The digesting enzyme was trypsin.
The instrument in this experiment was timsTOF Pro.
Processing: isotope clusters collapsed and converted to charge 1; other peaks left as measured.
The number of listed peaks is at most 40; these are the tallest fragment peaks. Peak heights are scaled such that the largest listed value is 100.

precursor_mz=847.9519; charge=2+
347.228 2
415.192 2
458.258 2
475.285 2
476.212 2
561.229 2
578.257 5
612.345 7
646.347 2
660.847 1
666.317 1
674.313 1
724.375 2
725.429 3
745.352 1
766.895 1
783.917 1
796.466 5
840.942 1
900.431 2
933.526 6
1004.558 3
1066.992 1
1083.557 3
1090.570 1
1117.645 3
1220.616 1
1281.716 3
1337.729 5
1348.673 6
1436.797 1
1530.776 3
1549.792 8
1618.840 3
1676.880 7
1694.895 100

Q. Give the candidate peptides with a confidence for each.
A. SGNVGYLAHAIHQVTK
P(correct): 0.99

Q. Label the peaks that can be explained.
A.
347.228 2 y3
415.192 2 b5
458.258 2 y4-NH3
475.285 2 y4
476.212 2 ?
561.229 2 b6-NH3
578.257 5 b6
612.345 7 y5
646.347 2 ?
660.847 1 ?
666.317 1 ?
674.313 1 b7-NH3
724.375 2 b14++
725.429 3 y6
745.352 1 b8-NH3
766.895 1 ?
783.917 1 ?
796.466 5 y7
840.942 1 ?
900.431 2 ?
933.526 6 y8
1004.558 3 y9
1066.992 1 ?
1083.557 3 b11
1090.570 1 ?
1117.645 3 y10
1220.616 1 b12
1281.716 3 ?
1337.729 5 y12
1348.673 6 b13
1436.797 1 y13
1530.776 3 b15-H2O
1549.792 8 ?
1618.840 3 ?
1676.880 7 ?
1694.895 100 p

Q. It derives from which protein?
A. Aspartate aminotransferase, mitochondrial (Got2, P05202), residues 415 to 430.

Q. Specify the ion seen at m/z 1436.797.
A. m/z 1436.797 is identified as y13, representing the last 13 residues (VGYLAHAIHQVTK), charge 1+.

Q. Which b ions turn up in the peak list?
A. b5, b6, b11, b12, b13 and b14.

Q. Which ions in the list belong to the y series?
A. y3, y4, y5, y6, y7, y8, y9, y10, y12 and y13.